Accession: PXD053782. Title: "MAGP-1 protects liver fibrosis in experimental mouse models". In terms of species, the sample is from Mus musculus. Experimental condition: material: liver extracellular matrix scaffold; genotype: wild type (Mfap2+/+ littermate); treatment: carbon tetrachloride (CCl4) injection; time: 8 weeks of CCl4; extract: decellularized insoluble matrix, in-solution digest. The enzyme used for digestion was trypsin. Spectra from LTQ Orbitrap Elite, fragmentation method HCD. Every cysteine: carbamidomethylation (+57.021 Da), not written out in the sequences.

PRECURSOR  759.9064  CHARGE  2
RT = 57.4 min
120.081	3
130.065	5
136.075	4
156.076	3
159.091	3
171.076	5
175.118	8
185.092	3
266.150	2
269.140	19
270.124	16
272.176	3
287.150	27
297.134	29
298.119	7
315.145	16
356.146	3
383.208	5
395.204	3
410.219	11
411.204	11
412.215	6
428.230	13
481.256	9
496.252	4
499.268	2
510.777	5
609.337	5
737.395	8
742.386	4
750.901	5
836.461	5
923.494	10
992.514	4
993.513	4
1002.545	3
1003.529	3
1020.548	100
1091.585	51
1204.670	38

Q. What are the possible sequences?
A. QWIAPSVQLTGYR
Assignment confidence: 99%
Also possible: none

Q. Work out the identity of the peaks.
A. 175.118: y1 +R; 395.204: y3 +GY; 496.252: y4 +T; 609.337: y5 +L; 737.395: y6 +Q; 836.461: y7 +V; 923.494: y8 +S; 1020.548: y9 +P; 510.777: y9^2+; 1091.585: y10 +A; 1204.670: y11 +I; 315.145: b2 +QW; 428.230: b3 +I; 499.268: b4 +A; 1002.545: y9-18; 1003.529: y9-17; 297.134: b2-18; 298.119: b2-17; 410.219: b3-18; 411.204: b3-17; 481.256: b4-18; 287.150: a2; 750.901: precursor-18^2+; 185.092: int. PS; 136.075: immonium Y; 159.091: immonium W